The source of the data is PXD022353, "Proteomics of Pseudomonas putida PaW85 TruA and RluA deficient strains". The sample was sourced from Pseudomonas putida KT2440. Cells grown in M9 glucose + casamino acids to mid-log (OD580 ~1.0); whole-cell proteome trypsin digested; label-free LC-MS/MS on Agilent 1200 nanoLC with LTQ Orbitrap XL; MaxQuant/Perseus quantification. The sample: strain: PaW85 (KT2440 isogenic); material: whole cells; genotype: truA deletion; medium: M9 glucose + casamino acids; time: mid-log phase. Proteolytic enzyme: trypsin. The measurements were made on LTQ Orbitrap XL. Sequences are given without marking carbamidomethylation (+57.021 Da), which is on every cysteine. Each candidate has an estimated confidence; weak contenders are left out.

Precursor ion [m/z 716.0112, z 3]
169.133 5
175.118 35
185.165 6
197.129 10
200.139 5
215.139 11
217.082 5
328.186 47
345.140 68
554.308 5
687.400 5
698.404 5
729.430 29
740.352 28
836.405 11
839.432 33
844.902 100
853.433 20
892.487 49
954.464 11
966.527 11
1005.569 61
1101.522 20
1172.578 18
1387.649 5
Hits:
  TDQLPGFSQAFDGLDLHER | 99%
Modifications: none
Precursor mass error: -0.4 ppm
Cleavages seen: 10 of 18
Protein: ImcF-like family protein (PP_3091, Q88IA8)
Protein positions: 254-272
Protein's organism: Pseudomonas putida
Residues whose order the peaks leave open: T1-D2, P5-F7, S8-Q9, G13-D15, L16-E18
Fragment assignments:
| m/z | ion |
|---|---|
| 175.118 | y1 |
| 554.308 | y4 |
| 839.432 | y7 |
| 954.464 | y8 |
| 1101.522 | y9 |
| 1172.578 | y10 |
| 1387.649 | y12 |
| 844.902 | y15^2+ |
| 217.082 | b2 |
| 345.140 | b3 |
| 836.405 | y15-NH3^2+ |